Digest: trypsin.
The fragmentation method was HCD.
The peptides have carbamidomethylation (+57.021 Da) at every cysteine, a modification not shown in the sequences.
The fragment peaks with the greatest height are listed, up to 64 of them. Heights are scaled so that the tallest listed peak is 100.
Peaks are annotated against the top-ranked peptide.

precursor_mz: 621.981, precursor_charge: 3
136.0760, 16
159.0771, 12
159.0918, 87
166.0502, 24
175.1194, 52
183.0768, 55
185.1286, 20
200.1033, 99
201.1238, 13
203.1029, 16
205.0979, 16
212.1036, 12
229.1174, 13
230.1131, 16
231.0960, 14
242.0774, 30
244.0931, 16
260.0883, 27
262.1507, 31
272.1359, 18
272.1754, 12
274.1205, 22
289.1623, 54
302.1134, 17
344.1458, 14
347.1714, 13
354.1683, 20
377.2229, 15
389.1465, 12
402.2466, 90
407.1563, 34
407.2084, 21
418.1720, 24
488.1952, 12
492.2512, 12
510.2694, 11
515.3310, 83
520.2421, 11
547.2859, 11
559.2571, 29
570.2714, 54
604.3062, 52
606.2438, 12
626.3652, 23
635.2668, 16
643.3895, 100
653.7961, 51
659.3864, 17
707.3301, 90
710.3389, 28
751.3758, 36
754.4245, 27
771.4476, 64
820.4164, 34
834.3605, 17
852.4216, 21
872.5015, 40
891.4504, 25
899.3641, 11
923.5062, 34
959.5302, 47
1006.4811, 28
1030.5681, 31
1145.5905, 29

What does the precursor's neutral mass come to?
1862.921 Da, the result of (m/z minus 1.00728) times 3.

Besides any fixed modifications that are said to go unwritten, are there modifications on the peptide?
No, nothing to report.

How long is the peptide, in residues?
17 residues in total.

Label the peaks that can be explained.
175.1194 = y1 +R | 289.1623 = y2 +N | 402.2466 = y3 +L | 515.3310 = y4 +L | 643.3895 = y5 +Q | 771.4476 = y6 +Q | 872.5015 = y7 +T | 959.5302 = y8 +S | 1030.5681 = y9 +A | 1145.5905 = y10 +D | 200.1033 = b2 +AQ | 347.1714 = b3 +F | 834.3605 = b8 | 272.1359 = y2-NH3 | 626.3652 = y5-NH3 | 754.4245 = y6-NH3 | 183.0768 = b2-NH3 | 159.0771 = int AS | 201.1238 = int DL-CO | 205.0979 = int FG | 212.1036 = int TQ-H2O | 229.1174 = int DL | 230.1131 = int TQ | 242.0774 = int GSD-H2O | 260.0883 = int GSD | 344.1458 = int DLD | 407.1563 = int FGSD

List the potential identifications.
AQFGSDLDASTQQLLNR
Confidence: confident

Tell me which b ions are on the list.
b2, b3 and b8.

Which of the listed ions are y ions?
y1, y2, y3, y4, y5, y6, y7, y8, y9 and y10.

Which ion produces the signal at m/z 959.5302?
That's y8 at m/z 959.5302, in other words the last 8 residues (STQQLLNR), charge 1+.

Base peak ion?
m/z 643.3895 is due to y5, that is, the last 5 residues (QLLNR), charge 1+.